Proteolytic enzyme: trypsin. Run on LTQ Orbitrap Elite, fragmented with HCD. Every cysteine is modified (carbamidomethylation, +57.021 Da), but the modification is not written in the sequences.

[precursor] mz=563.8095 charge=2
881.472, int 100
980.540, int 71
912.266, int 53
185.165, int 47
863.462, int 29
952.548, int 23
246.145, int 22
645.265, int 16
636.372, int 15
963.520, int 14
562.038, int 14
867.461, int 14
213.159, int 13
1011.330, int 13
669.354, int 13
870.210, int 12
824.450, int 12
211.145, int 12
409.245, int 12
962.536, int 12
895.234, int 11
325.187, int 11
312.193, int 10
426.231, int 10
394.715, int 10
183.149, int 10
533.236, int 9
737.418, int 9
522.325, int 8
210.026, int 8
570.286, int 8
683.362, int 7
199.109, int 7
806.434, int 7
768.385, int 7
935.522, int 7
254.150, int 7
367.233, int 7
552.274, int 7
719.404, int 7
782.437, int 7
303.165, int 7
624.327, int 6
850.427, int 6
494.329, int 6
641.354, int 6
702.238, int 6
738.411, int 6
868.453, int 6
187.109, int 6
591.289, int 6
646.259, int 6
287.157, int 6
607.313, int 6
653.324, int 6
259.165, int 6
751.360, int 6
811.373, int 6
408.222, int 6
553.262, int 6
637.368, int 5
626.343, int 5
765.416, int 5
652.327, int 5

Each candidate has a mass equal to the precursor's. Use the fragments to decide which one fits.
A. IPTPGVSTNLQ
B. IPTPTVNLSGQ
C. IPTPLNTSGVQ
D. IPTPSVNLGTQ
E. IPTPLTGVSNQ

Answer: C
Count of matched b and y ions: 5 for A, 4 for B, 11 for C, 4 for D and 5 for E.

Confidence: probable, 95%
Labelled peaks:
mz,ion
183.15,a2
199.11,internal-PT
211.15,b2
246.15,y2
303.17,y3
312.19,b3
325.19,internal-PLN
409.25,b4
426.23,internal-TPLN
522.33,b5
570.29,internal-PLNTSG
636.37,b6
719.40,b7-H2O
737.42,b7
806.43,b8-H2O
824.45,b8
863.46,b9-H2O
881.47,b9
952.55,a10
962.54,b10-H2O
963.52,b10-NH3
980.54,b10